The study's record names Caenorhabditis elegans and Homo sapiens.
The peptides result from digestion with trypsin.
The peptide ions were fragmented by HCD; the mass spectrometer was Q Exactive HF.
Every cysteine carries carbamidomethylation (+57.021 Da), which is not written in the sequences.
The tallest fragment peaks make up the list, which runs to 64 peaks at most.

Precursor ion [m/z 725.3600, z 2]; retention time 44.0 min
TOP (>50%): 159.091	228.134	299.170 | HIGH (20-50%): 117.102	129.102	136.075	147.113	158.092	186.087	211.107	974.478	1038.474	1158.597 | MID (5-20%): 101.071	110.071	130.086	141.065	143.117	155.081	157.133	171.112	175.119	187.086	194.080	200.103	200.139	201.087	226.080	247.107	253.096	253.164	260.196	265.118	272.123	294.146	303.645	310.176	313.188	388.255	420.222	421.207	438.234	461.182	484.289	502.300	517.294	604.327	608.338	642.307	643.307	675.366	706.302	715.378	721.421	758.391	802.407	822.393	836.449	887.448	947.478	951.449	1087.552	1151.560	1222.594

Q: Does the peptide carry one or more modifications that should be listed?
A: Yes. The peptide carries the following: oxidation on M7.

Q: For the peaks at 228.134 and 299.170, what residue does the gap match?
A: The spacing comes out at 71.036. That corresponds to alanine (A), residue mass 71.037.

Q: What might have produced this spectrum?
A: VQALSEM[Oxidation]ASEQLK
Certainty: fairly high, 90%

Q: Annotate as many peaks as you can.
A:
101.071 → imm. Q
129.102 → y1-H2O
130.086 → y1-NH3
147.113 → y1
200.139 → a2
211.107 → b2-NH3
228.134 → b2
260.196 → y2
299.170 → b3
313.188 → int QAL
388.255 → y3
517.294 → y4
604.327 → y5
675.366 → y6
822.393 → y7
887.448 → y8-CH4SO
951.449 → y8
974.478 → y9-CH4SO
1038.474 → y9
1087.552 → y10-CH4SO
1151.560 → y10
1158.597 → y11-CH4SO
1222.594 → y11

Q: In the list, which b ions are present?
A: b2 and b3.

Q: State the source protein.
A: mRNA export factor GLE1 (GLE1, Q53GS7, Homo sapiens), residues 158 to 170.